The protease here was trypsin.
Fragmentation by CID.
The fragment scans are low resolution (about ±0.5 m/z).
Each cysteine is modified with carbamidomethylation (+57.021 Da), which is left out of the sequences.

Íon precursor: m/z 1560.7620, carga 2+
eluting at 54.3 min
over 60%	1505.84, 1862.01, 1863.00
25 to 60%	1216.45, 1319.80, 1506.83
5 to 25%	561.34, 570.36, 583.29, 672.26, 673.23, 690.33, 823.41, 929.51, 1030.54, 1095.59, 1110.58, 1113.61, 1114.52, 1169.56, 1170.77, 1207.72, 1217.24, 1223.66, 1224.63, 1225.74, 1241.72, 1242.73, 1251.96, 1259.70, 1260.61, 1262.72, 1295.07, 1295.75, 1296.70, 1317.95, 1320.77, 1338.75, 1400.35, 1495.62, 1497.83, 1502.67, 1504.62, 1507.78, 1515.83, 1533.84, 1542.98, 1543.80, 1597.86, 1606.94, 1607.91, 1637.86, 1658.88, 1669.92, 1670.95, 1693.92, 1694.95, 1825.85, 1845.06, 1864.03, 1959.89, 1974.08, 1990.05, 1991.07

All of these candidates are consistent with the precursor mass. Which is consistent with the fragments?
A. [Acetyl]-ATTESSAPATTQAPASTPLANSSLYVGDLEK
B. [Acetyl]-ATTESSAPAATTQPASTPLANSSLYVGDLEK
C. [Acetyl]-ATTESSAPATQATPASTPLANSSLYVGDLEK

Candidate B. Matched b and y ion counts: 18 for A, 20 for B and 17 for C.

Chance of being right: 99%
Peak labels: {"561.34": "y5", "823.41": "y7", "1110.58": "y10", "1224.63": "y11", "1295.75": "y12", "1505.84": "y14", "1606.94": "y15", "1693.92": "y16", "1862.01": "y18", "1990.05": "y19", "1216.45": "y24 2+", "1251.96": "y25 2+", "1504.62": "y30 2+", "690.33": "b7", "929.51": "b10", "1030.54": "b11", "1259.70": "b13", "1825.85": "b19", "1845.06": "y18-NH3", "672.26": "b7-H2O", "1113.61": "b12-H2O", "1241.72": "b13-H2O", "1497.83": "b16-NH3", "1597.86": "b17-H2O", "673.23": "b7-H2O 13C", "1225.74": "y11 13C", "1260.61": "b13 13C", "1296.70": "y12 13C", "1506.83": "y14 13C", "1607.91": "y15 13C", "1694.95": "y16 13C", "1863.00": "y18 13C", "1991.07": "y19 13C"}